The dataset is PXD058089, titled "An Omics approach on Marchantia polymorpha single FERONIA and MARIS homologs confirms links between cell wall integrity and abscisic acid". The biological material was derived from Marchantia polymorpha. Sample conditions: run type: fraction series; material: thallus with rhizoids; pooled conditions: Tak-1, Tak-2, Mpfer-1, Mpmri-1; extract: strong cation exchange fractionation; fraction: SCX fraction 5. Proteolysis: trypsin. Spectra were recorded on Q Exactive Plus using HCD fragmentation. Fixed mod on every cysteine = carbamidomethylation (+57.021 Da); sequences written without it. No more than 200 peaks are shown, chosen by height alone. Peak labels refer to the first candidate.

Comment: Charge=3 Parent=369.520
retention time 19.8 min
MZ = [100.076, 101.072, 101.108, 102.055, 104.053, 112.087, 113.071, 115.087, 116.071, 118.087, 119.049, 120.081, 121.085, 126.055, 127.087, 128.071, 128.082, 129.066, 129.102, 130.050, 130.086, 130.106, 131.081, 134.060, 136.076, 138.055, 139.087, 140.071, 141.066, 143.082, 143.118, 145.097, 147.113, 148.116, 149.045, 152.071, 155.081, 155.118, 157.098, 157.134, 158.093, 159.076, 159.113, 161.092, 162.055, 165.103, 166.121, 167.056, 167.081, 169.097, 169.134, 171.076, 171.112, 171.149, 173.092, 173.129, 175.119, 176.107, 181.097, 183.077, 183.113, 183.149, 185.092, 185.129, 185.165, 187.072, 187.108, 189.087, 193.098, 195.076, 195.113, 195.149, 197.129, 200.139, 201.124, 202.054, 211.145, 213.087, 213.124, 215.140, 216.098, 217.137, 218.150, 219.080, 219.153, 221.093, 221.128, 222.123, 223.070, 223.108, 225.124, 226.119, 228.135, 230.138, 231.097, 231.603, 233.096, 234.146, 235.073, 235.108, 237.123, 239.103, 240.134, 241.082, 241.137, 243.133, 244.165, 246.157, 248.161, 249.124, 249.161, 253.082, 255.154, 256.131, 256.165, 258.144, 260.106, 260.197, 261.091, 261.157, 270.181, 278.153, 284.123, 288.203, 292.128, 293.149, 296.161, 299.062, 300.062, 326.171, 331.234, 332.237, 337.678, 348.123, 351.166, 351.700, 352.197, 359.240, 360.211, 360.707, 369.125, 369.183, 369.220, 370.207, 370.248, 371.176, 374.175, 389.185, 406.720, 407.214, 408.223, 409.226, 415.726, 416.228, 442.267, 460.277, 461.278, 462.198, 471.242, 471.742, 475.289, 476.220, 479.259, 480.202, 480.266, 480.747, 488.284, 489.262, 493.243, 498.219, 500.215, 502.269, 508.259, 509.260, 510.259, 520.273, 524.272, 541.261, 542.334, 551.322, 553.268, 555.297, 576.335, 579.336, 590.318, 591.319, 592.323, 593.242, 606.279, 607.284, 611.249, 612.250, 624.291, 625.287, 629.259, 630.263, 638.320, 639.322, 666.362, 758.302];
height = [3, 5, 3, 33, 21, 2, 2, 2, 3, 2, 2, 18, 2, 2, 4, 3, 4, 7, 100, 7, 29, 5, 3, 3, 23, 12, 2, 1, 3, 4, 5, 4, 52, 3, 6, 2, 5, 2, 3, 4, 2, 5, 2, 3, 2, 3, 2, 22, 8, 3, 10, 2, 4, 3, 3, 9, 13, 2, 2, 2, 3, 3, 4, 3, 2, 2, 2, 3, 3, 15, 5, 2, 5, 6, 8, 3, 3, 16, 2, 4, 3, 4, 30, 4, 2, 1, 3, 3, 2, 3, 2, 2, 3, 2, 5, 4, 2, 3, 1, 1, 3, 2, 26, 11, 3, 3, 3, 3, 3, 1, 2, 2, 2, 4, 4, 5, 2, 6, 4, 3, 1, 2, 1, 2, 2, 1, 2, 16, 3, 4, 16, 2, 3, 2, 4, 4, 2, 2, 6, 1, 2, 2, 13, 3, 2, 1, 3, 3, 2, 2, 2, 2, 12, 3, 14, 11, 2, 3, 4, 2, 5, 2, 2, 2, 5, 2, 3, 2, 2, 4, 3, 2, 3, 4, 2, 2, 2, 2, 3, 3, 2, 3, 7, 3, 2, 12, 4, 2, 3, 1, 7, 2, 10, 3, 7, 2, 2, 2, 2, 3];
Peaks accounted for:
- 147.113: y(1) +K
- 218.150: y(2) +A
- 331.234: y(3) +L
- 166.121: y(3)^2
- 460.277: y(4) +E
- 591.319: y(5) +M
- 296.161: y(5)^2
- 360.211: y(6)^2 +K
- 129.102: y(1)-18
- 130.086: y(1)-17
- 200.139: y(2)-18
- 201.124: y(2)-17
- 442.267: y(4)-18
- 351.700: y(6)-17^2
- 415.726: y(7)-18^2
- 241.082: b(2)-18
- 498.219: b(4)-18
- 629.259: b(5)-18
- 758.302: b(6)-18
- 102.055: a(1)
- 231.097: a(2)
- 371.176: internal EKM-18
- 374.175: internal MEL
- 389.185: internal EKM
- 502.269: internal KMEL
- 101.108: imm(K)
- 104.053: imm(M)
- 130.106: y(1)-18 isotope
- 148.116: y(1) isotope
- 219.153: y(2) isotope
- 332.237: y(3) isotope
- 416.228: y(7)-18^2 isotope
- 461.278: y(4) isotope
- 592.323: y(5) isotope
- 630.263: b(5)-18 isotope
Peptide candidates:
  EEEKMELAK (99%)
Chemical formula: C46H79N11O18S | Calculated monoisotopic mass: 1105.5325 Da | Matched intensity: 40% | Bonds covered: 6 of 8 | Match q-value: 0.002 | Organism: Marchantia polymorpha | Order not fixed by the main ion series: none